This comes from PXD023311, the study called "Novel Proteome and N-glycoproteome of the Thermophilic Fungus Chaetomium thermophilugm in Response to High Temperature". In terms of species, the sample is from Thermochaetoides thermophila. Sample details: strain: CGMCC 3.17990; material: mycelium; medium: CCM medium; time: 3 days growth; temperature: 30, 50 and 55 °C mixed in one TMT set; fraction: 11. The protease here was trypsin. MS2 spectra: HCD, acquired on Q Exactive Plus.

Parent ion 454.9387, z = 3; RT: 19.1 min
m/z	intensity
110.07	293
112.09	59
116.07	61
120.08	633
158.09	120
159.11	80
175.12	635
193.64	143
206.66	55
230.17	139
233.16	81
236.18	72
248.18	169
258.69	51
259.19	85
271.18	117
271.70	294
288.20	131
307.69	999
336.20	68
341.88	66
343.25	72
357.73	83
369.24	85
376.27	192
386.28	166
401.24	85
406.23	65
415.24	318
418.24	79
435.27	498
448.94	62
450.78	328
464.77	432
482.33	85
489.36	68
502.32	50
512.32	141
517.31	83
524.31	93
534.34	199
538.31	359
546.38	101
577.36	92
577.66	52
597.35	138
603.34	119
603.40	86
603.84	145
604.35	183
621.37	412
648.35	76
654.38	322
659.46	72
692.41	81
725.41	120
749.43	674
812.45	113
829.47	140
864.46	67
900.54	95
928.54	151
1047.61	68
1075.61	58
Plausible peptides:
- [TMT6plex]-RLDGASVFIR (near certain, 99%)
Modifications: a TMT 6/10/11-plex tag on the N-terminus; Molecular formula: C58[13C]4H104N17[15N]O16; Precursor error: -2.9 ppm; Intensity explained: 70%; Precursor neutral mass: 1361.794 Da; Residues whose order the peaks leave open: none
Identified fragments: 112.09 is imm. R-NH3 | 120.08 is imm. F | 158.09 is y1-NH3+ | 175.12 is y1+ | 193.64 is b1++ | 230.17 is tag ion | 271.18 is y2-NH3+ | 288.20 is y2+ | 307.69 is b3++ | 336.20 is b4++ | 406.23 is b6-H2O++ | 415.24 is b6++ | 418.24 is y3-NH3+ | 435.27 is y3+ | 448.94 is parent-H2O+++ | 464.77 is b7++ | 482.33 is b2-NH3+ | 517.31 is y4-NH3+ | 534.34 is y4+ | 538.31 is b8++ | 597.35 is b3-NH3+ | 604.35 is y5-NH3+ | 621.37 is y5+ | 654.38 is b4-NH3+ | 692.41 is y6+ | 725.41 is b5-NH3+ | 749.43 is y7+ | 812.45 is b6-NH3+ | 829.47 is b6+ | 864.46 is y8+ | 900.54 is a7+ | 928.54 is b7+ | 1047.61 is a8+ | 1075.61 is b8+